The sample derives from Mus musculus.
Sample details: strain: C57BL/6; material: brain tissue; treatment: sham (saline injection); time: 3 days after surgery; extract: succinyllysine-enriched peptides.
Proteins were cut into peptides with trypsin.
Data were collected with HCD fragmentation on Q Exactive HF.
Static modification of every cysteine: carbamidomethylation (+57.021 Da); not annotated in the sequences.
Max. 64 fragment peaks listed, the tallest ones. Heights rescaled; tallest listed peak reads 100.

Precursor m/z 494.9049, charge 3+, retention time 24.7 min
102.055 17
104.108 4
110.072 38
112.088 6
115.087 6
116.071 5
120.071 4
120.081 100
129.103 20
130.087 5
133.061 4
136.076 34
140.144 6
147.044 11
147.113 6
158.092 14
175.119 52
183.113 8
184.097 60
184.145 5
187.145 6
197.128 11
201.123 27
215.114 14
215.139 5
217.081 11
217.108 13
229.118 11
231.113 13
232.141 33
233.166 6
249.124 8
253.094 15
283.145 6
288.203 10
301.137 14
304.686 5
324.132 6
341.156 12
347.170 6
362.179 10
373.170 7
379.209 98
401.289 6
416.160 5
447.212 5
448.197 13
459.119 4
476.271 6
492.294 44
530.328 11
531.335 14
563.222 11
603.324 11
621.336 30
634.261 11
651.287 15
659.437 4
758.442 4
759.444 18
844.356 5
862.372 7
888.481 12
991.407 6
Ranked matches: {"FYHDAK[+100.0160]EIFGR": "99%"}
Chemical formula: C69H95N17O20
Calculated monoisotopic mass: 1481.6939 Da
Precursor mass error: -0.7 ppm
Cleavages seen: 8 of 10
Organism: Mus musculus
Observed mass: 1481.693 Da
Order not shown by the fragments: F1-H3
Peak identities:
102.055,E immonium
110.072,H immonium
112.088,R-NH3 immonium
120.081,F immonium
136.076,Y immonium
158.092,y1-NH3
175.119,y1
215.114,y2-NH3
232.141,y2
253.094,HD internal
283.145,a2
324.132,HDA internal
362.179,y3-NH3
379.209,y3
448.197,b3
492.294,y4
563.222,b4
603.324,y5-H2O
621.336,y5
634.261,b5
844.356,b6-H2O
862.372,b6
991.407,b7